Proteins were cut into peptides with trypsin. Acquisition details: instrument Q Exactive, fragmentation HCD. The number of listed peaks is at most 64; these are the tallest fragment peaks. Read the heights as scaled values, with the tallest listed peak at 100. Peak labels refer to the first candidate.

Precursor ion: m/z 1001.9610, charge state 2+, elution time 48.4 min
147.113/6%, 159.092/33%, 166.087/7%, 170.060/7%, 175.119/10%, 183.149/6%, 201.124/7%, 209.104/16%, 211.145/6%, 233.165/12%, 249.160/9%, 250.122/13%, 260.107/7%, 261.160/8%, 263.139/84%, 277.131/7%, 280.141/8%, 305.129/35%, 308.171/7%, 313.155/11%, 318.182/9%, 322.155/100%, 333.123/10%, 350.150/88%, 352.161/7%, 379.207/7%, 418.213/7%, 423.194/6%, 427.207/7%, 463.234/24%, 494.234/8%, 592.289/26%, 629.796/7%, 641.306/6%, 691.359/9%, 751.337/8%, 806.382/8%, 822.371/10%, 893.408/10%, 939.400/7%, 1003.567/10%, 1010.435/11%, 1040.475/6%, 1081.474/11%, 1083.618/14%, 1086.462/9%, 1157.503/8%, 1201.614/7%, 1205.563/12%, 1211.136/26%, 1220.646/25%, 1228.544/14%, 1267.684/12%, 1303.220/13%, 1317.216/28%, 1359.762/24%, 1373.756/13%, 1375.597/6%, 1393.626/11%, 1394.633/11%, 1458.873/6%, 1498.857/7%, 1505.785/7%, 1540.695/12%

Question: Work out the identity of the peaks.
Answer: 159.092: immonium W, 166.087: y1, 280.141: int. HAA, 308.171: int. VHA, 313.155: y2, 318.182: int. LFG, 322.155: a2, 350.150: b2, 352.161: int. DVH, 379.207: int. VHAA, 427.207: int. HAAF, 463.234: b3, 592.289: y5, 691.359: y6, 806.382: y7, 1205.563: y11, 1375.597: y13-H2O, 1393.626: y13, 1394.633: y13 isotope, 1540.695: y14

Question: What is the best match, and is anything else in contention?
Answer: WYLFGMGNEVDVHAAFF
Assignment confidence: confident, 99%
Next best: none

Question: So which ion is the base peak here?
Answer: m/z 322.155 represents a2, namely the first 2 residues (WY), charge 1+, minus CO.